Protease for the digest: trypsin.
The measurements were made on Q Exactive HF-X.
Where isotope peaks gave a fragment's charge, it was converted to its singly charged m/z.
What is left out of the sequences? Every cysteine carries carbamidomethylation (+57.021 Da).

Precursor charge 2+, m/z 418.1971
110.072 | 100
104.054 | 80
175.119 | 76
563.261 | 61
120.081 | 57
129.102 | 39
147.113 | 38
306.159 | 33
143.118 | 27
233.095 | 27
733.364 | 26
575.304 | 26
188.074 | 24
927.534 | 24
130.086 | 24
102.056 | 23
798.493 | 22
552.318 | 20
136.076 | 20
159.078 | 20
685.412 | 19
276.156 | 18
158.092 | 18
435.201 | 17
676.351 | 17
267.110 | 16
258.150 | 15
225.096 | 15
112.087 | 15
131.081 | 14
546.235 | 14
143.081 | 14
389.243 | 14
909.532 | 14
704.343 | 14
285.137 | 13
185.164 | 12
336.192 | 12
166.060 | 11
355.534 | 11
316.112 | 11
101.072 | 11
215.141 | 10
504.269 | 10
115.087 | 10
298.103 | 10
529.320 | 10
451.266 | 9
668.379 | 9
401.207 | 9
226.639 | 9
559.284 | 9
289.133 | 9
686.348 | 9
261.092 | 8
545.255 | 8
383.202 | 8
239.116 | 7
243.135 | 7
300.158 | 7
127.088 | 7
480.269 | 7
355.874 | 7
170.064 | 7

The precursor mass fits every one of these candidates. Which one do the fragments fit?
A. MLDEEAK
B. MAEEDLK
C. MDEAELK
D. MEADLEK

MEADLEK, option D. How many b and y ions match? 2 for A, 3 for B, 3 for C and 7 for D.

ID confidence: 99%
Fragment ions: 102.06: imm. E; 104.05: imm. M; 129.10: y1-H2O; 130.09: y1-NH3; 147.11: y1; 233.10: a2; 261.09: b2; 276.16: y2; 298.10: int(EAD-H2O); 300.16: int(ADL); 316.11: int(EAD); 389.24: y3; 504.27: y4; 575.30: y5; 686.35: y6-H2O; 704.34: y6